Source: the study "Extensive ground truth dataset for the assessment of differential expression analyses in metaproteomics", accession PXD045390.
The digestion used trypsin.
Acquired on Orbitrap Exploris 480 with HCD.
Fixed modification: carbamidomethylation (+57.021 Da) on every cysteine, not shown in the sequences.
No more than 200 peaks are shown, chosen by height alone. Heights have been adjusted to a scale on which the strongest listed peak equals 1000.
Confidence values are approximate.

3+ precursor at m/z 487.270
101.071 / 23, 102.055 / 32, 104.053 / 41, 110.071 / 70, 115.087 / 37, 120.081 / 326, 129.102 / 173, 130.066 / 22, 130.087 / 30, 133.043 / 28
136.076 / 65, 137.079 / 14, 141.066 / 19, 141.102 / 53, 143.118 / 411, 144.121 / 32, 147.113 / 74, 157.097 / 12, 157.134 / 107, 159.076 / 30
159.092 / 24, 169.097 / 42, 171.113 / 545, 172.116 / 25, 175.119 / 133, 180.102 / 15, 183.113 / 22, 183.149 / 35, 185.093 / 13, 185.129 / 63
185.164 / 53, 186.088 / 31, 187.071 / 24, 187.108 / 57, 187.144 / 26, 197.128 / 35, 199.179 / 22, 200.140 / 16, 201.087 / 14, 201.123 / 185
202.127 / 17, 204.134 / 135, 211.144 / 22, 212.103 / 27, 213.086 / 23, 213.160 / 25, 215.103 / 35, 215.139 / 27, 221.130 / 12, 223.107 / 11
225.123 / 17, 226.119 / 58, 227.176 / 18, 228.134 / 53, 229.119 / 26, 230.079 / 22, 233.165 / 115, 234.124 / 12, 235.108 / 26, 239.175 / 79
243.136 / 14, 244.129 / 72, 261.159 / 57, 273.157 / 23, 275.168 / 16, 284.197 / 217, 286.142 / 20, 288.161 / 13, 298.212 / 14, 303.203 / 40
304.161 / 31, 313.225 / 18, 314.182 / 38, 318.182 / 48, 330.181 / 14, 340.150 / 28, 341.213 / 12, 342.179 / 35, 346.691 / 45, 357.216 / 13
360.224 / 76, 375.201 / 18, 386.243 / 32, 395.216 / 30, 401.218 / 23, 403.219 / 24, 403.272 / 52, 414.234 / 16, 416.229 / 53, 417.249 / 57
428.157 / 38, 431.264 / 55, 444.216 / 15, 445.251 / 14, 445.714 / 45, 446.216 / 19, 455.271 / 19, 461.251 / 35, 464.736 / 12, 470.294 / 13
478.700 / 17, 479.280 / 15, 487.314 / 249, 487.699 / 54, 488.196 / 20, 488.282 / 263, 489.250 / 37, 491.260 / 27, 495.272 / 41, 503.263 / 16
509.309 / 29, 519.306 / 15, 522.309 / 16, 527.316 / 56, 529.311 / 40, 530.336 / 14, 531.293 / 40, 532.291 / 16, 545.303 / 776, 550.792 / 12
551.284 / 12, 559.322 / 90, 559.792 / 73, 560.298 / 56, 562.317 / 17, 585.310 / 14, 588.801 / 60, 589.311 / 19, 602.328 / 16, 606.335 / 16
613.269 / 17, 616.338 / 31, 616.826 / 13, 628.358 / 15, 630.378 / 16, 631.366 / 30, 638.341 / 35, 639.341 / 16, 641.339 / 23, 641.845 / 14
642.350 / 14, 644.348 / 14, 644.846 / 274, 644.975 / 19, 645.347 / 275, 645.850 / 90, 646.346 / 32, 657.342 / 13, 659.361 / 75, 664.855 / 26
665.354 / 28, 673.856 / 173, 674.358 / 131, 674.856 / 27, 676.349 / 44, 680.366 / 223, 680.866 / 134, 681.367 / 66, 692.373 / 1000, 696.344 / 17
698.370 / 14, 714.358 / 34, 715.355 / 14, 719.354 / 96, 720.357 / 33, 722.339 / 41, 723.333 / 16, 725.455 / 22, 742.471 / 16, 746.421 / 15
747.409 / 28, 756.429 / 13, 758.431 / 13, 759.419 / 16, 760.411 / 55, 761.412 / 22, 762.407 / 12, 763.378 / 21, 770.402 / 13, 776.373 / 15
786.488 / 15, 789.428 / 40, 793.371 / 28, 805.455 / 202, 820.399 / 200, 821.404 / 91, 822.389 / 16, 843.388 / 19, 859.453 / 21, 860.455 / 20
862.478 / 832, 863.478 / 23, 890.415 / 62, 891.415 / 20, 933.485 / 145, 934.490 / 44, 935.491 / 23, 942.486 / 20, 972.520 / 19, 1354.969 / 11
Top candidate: LGLDKLTCAAIER (firm, 99%)
Elemental formula: C62H110N18O20S; Calculated mass: 1458.7864 Da; Intensity explained: 26%; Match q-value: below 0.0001; Observed mass: 1458.788 Da; Order not fixed by the main ion series: none
Ion assignments: 175.119 is y1; 304.161 is y2; 417.249 is y3; 559.322 is y5; 719.354 is y6; 820.399 is y7; 933.485 is y8; 531.293 is y9²⁺; 588.801 is y10²⁺; 645.347 is y11²⁺; 673.856 is y12²⁺; 171.113 is b2; 284.197 is b3; 527.316 is b5; 972.520 is b9; 664.855 is y12-H2O²⁺; 665.354 is y12-NH3²⁺; 509.309 is b5-H2O; 143.118 is a2; 286.142 is GLD internal; 414.234 is GLDK internal; 470.294 is LDKL internal; 503.263 is KLTC internal; 102.055 is immonium E; 133.043 is immonium C(cam); 144.121 is a2 M+1; 172.116 is b2 M+1; 645.850 is y11²⁺ M+1; 646.346 is y11²⁺ M+2; 674.358 is y12²⁺ M+1; 674.856 is y12²⁺ M+2; 720.357 is y6 M+1; 821.404 is y7 M+1; 934.490 is y8 M+1; 935.491 is y8 M+2